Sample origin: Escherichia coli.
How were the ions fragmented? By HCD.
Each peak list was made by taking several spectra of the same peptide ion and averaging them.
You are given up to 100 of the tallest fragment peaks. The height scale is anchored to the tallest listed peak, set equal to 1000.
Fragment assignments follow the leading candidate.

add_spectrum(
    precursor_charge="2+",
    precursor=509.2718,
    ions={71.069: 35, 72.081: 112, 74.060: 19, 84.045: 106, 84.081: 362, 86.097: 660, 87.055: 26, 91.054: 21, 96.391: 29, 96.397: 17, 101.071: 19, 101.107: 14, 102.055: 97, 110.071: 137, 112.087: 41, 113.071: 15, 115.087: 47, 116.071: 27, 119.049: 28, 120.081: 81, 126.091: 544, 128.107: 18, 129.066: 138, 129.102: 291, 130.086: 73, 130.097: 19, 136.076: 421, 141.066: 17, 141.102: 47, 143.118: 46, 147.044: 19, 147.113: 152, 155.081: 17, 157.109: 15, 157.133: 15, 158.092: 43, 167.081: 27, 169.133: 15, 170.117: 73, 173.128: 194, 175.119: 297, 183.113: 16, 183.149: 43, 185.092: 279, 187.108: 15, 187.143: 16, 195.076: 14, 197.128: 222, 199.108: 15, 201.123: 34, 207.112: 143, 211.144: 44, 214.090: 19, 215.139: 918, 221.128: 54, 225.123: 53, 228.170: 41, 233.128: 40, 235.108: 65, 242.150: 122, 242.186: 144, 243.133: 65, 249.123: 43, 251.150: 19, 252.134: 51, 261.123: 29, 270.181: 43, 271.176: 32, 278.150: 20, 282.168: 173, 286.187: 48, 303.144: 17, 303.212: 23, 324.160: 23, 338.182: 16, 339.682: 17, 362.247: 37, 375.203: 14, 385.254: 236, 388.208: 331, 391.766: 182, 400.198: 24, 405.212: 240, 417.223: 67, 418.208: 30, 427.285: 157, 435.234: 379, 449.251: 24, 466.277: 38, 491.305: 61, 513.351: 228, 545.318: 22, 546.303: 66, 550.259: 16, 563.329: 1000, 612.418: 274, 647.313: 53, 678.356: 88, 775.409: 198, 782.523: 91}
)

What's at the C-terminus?
Lysine (K)

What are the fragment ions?
y1 = 147.113 | y2 = 303.212 | y3 = 466.277 | y4 = 563.329 | y4++ = 282.168 | y5 = 678.356 | y5++ = 339.682 | y6 = 775.409 | y6++ = 388.208 | b2 = 243.133 | y1-H2O = 129.102 | y1-NH3 = 130.086 | y2-NH3 = 286.187 | y3-NH3 = 449.251 | y4-H2O = 545.318 | y4-NH3 = 546.303 | b2-H2O = 225.123 | a1 = 102.055 | a2 = 215.139 | int PYR = 417.223 | imm E-H2O = 84.045 | imm K-NH3 = 84.081 | imm L/I = 86.097 | imm K = 101.107 | imm R-NH3 = 112.087 | imm Y = 136.076

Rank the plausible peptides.
EIPDPYRK
Conf.: 0.99

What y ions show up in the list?
y1, y2, y3, y4, y5 and y6.

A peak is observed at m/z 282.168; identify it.
That's y4++ at m/z 282.168, in other words the last 4 residues (PYRK), charge 2+.

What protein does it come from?
Low molecular weight protein-tyrosine-phosphatase Etp (etp, P0ACZ2), residues 116 to 123 (not unique: other genes encoding it, 1).